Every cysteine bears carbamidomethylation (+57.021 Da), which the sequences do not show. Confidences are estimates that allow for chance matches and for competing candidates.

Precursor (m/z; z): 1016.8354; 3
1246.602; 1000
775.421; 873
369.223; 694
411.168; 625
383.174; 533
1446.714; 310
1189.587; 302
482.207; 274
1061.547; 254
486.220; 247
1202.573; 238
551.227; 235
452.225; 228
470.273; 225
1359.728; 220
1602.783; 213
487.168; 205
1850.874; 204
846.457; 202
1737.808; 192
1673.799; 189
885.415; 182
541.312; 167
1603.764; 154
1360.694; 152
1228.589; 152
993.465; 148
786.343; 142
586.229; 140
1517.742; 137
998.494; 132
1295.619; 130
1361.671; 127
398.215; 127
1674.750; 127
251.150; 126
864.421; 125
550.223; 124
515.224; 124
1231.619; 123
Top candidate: LSLPSSVDGGWVIAGGQESM[Oxidation]SQAPHATPPR
Chance of being right: 0.90
Alternative assignments: none
Modifications: oxidation on M20 | Molecular formula: C131H206N38O44S | Explained intensity: 35% | Backbone bonds with an ion: 9 of 29 | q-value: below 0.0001 | Neutral mass: 3047.484 Da | Stretches of unproven order: L1-V12, A14-E18, S19-M20, S21-Q22, P24-H25, P28-R30
Assigned peaks: y3 369.223; y4 470.273; y5 541.312; y7 775.421; y8 846.457; y10 1061.547; y12 1295.619; y17 1737.808; y18 1850.874; y12-64 1231.619; y17-64 1673.799; PSSVD internal 486.220

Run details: The sample originates from Schistosoma mansoni. Sample conditions: material: male posterior third (back end); time: adult, 45 days after mouse infection; sex: male. The protease used was trypsin.